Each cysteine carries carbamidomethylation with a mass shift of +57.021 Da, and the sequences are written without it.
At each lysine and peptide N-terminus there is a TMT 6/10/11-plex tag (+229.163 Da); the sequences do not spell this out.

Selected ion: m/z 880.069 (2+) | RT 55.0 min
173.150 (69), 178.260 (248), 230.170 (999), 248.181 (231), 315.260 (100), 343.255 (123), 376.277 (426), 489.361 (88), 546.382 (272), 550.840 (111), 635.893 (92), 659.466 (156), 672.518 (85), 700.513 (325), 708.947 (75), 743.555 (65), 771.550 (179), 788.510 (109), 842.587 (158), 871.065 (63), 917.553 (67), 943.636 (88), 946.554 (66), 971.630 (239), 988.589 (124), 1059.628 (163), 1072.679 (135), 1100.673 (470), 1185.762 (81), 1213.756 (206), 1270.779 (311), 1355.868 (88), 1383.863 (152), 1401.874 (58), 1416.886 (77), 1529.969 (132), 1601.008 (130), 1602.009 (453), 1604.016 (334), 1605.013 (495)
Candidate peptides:
1. LKAAEEIGIK, 0.99
Modifications: only the fixed ones
Calculated monoisotopic mass: 1758.1224 Da
Intensity explained: 72%
Cleavages seen: 9 of 9
Neutral mass: 1758.123 Da
Stretches of unproven order: none
Fragment annotation:
- 230.17: whole tag
- 1100.67: b6
- 376.28: y1
- 700.51: b2
- 1270.78: b8
- 546.38: y3
- 971.63: b5
- 1213.76: b7
- 771.55: b3
- 1059.63: y8
- 842.59: b4
- 659.47: y4
- 1383.86: b9
- 1072.68: a6
- 988.59: y7
- 343.26: b1
- 550.84: b6^2
- 788.51: y5
- 315.26: a1
- 635.89: b8^2
- 943.64: a5
- 489.36: y2
- 1355.87: a9
- 672.52: a2
- 1185.76: a7
- 1416.89: y9
- 708.95: y9^2
- 917.55: y6
- 743.56: a3
- 871.07: p-H2O^2

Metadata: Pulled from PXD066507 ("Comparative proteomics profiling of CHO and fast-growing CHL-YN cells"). Biological source: Cricetulus griseus. The sample: tmt channels: CHO-K1-IgG cells, CHL-YN-IgG cells, lung tissue (triplicates); fraction: 24. Digestion: trypsin. Tandem mass spectra were obtained on Orbitrap Fusion Lumos by means of HCD fragmentation.